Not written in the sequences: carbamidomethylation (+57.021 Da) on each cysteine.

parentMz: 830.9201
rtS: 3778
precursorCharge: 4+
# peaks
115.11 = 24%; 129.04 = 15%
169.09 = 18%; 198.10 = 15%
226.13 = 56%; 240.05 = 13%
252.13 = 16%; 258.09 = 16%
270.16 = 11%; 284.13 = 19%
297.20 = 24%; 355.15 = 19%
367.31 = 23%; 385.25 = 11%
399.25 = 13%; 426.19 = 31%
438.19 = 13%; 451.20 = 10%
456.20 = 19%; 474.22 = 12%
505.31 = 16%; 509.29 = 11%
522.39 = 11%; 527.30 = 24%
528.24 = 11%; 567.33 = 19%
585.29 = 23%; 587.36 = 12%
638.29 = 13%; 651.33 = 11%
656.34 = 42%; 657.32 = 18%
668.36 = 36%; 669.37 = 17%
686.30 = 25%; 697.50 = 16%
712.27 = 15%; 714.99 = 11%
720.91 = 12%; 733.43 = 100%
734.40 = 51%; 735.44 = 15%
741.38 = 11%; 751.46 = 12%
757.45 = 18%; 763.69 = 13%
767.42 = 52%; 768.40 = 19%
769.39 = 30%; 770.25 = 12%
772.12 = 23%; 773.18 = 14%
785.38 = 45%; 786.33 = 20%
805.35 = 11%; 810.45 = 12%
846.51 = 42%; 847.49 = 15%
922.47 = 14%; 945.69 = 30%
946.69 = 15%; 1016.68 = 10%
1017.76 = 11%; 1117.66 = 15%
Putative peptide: PGEATETVPATEQELPQPQAETAVLPMSSALK
Probability: 90%
Mods: none
Cleavages seen: 14 of 31
Source protein: Nascent polypeptide-associated complex subunit alpha, muscle-specific form (Naca, P70670)
Position in protein: 2-33
Organism: Mus musculus
Observed mass: 3319.651 Da
Order not fixed by the main ion series: P1-E3, P9-Q13, E14-Q17, P18-E21, P26-M27, S28-K32
Fragment matches:
b3+ 284.13
b4+ 355.15
y7++ 367.31
b5-H2O+ 438.19
b5+ 456.20
y5+ 505.31
b6+ 585.29
b13++ 656.34
b7-H2O+ 668.36
b7-H2O+ isotope 669.37
b7+ 686.30
y7+ 733.43
y7+ isotope 734.40
b8-H2O+ 767.42
b8-H2O+ isotope 768.40
y15++ 772.12
b8+ 785.38
b8+ isotope 786.33
y8+ 846.51
y8+ isotope 847.49
y9+ 945.69
y9+ isotope 946.69
y10+ 1016.68
y11+ 1117.66

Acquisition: Species of origin: Mus musculus. The peptides result from digestion with trypsin. MS2 resolution: low (0.5 m/z tolerance).